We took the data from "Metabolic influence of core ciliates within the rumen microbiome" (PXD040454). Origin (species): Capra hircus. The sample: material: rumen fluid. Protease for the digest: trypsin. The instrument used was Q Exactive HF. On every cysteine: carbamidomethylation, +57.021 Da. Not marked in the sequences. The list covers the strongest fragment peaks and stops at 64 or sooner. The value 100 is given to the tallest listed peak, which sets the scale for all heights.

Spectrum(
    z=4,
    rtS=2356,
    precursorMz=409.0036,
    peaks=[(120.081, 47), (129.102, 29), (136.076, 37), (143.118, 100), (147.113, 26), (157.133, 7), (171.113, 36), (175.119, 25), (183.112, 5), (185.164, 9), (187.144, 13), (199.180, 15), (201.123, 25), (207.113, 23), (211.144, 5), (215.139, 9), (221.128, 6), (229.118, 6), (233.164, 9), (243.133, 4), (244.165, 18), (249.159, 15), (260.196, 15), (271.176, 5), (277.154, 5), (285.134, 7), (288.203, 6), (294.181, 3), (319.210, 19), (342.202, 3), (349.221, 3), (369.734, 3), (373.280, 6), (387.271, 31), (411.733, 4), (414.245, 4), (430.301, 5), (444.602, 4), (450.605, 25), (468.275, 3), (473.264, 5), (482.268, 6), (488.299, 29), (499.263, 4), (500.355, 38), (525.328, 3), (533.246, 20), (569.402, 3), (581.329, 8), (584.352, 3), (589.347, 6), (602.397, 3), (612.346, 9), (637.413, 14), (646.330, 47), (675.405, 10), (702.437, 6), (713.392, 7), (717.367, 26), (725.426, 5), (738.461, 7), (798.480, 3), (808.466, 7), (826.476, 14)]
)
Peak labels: 175.12 is y1, 288.20 is y2, 387.27 is y3, 500.36 is y4, 637.41 is y5, 319.21 is y5^2, 738.46 is y6, 369.73 is y6^2, 525.33 is y9^2, 675.41 is y12^2, 450.61 is y12^3, 488.30 is y13^3, 171.11 is b2, 584.35 is b6, 271.18 is y2-NH3, 143.12 is a2, 414.25 is internal-LGSR
Rank 1: GLLGSRPTITHIVLR
Conf.: 0.99
Monoisotopic mass: 1631.9835 Da; Precursor mass error: +1.1 ppm; Share of listed intensity explained: 39%; Bond coverage: 9 of 14; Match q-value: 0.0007; Measured neutral mass: 1631.985 Da; Order not fixed by the main ion series: G1-L2, G4-R6, P7-I9